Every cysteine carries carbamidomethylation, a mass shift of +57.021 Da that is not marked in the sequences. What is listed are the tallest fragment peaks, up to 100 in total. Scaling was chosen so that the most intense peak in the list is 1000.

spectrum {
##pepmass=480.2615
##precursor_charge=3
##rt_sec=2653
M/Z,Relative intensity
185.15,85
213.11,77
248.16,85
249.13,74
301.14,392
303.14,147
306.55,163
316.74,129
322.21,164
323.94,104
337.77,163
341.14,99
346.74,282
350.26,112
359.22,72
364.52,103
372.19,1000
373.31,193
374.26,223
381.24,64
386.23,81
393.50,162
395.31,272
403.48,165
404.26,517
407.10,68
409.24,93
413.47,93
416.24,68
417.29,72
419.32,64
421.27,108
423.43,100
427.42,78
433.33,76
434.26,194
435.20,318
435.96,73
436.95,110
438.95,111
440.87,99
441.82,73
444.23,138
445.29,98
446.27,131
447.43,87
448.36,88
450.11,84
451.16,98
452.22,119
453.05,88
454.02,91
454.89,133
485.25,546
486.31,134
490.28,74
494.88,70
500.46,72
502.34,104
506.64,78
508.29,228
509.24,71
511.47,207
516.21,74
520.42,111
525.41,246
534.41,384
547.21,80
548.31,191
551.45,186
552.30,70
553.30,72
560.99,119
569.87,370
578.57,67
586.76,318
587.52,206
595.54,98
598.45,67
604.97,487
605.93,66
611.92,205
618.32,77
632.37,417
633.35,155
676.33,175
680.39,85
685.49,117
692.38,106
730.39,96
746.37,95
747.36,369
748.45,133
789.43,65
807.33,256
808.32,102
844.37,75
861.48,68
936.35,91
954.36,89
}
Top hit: IVHASPSDFLAGPK (0.99)
Elemental formula: C66H103N17O19
Intensity explained: 44%
Bonds covered: 11 of 13
Source protein: Flagellum targeting protein kharon1 (TCDM_03483, V5B3K7)
Residues: 73-86
Protein's organism: Trypanosoma cruzi
Neutral mass: 1437.763 Da
Residues whose order the peaks leave open: I1-V2, P13-K14
Annotated peaks: {"y3": 301.14, "y4": 372.19, "y5": 485.25, "y6": 632.37, "y7": 747.36, "y7^2": 374.26, "b2": 213.11, "b3": 350.26, "b4": 421.27, "b5": 508.29, "b6^2": 303.14, "b7": 692.38, "b7^2": 346.74, "b8": 807.33, "b8^2": 404.26, "b9": 954.36, "b10^2": 534.41, "b11^2": 569.87, "b12^2": 598.45, "b5-H2O": 490.28, "b8-H2O": 789.43, "a2": 185.15, "a3": 322.21, "y4 M+1": 373.31, "y5 M+1": 486.31, "b5 M+1": 509.24, "y6 M+1": 633.35, "y7 M+1": 748.45, "b8 M+1": 808.32}

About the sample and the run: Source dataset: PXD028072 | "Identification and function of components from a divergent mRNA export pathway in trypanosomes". Source species: Trypanosoma cruzi Dm28c. The sample: strain: Dm28c; treatment: pull-down bait TcSub2. Digestion enzyme: trypsin. Measured on LTQ Orbitrap XL ETD. Fragment tolerance: 0.5 m/z.